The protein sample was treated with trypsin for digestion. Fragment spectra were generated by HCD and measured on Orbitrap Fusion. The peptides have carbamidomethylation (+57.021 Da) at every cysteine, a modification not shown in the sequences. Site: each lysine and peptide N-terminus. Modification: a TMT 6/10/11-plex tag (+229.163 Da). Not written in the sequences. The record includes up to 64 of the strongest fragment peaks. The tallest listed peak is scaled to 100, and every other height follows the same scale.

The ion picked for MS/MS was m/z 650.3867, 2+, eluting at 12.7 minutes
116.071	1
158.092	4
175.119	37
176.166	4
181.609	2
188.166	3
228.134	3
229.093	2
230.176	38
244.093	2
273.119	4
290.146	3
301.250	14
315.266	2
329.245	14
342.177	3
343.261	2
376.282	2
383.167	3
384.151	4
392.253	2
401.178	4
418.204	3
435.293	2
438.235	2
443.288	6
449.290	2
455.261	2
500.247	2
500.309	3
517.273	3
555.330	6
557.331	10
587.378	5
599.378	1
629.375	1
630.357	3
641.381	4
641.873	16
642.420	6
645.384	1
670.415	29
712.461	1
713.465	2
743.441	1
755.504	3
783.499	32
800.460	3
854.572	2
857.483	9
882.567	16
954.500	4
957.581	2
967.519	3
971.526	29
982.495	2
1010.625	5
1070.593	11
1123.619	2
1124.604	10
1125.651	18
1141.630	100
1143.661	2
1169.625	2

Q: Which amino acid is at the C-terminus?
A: Arginine (R).

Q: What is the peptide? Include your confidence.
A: VNGGLLVQDR
How sure: 99%

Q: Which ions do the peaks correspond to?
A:
mz,ion
158.092,y1-NH3
175.119,y1
228.134,int. VQ
229.093,int. NGG
244.093,int. QD
273.119,y2-NH3
290.146,y2
329.245,b1
342.177,int. NGGL
401.178,y3-NH3
418.204,y3
443.288,b2
500.247,y4-NH3
500.309,b3
517.273,y4
557.331,b4
630.357,y5
641.381,p-H2O^2+
641.873,p-NH3^2+
670.415,b5
743.441,y6
755.504,a6
783.499,b6
800.460,y7
854.572,a7
857.483,y8
882.567,b7
954.500,y9-NH3
971.526,y9
1010.625,b8
1125.651,b9

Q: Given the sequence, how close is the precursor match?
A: The theoretical m/z is 650.3827, which gives an error of +6.1 ppm.